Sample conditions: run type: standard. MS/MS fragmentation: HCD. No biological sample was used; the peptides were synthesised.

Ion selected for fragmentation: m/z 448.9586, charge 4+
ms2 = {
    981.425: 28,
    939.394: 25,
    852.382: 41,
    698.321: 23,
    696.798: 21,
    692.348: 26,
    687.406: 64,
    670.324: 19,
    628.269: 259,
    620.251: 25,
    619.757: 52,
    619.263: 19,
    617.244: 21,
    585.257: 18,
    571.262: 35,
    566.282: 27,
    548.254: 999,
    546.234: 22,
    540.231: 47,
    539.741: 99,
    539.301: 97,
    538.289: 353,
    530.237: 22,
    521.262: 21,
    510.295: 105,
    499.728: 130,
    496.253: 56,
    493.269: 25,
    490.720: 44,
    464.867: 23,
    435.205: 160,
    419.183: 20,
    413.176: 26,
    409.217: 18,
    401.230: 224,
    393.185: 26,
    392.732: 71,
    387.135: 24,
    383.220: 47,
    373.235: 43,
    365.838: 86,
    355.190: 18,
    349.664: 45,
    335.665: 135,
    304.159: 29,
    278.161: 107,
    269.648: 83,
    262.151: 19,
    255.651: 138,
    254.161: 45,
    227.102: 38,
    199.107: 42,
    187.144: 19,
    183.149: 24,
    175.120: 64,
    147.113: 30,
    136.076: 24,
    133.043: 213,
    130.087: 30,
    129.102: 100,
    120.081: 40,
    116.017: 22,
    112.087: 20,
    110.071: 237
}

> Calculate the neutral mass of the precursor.
The neutral mass is 1791.805 Da, from (m/z − 1.00728) × 4.

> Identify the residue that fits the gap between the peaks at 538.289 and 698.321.
Gap 160.032: cysteine (C) with carbamidomethylation, residue mass 160.031.

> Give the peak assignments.
Imm-H 110.071
Imm-R-NH3 112.087
Imm-F 120.081
Imm-C(cam) 133.043
y1 175.120
internal PE-CO 199.107
internal PE 227.102
b2 254.161
y2 262.151
b4(2+) 269.648
b5(2+) 349.664
y6(2+) 355.190
y9(3+) 365.838
a3 373.235
b3-H2O 383.220
internal C(+57.02)PE 387.135
b3 401.230
y3 409.217
y10(3+) 419.183
y7(2+) 435.205
y11(3+) 464.867
y8-H2O(2+) 490.720
y4 496.253
y8(2+) 499.728
a4 510.295
b4-NH3 521.262
b4 538.289
y9-NH3(2+) 539.741
y9(2+) 548.254
y10-H2O(2+) 619.263
y10-NH3(2+) 619.757
y10(2+) 628.269
a5 670.324
y6-NH3 692.348
y11(2+) 696.798
b5 698.321
y7-NH3 852.382
y8-NH3 981.425

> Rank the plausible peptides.
RPFHC(+57.02)PEC(+57.02)GRSFSR
Confidence: 0.99

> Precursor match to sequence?
The m/z calculates to 448.9584, so the error is +0.4 ppm.

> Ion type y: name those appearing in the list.
y1, y2, y3, y4, y6, y7, y8, y9, y10 and y11.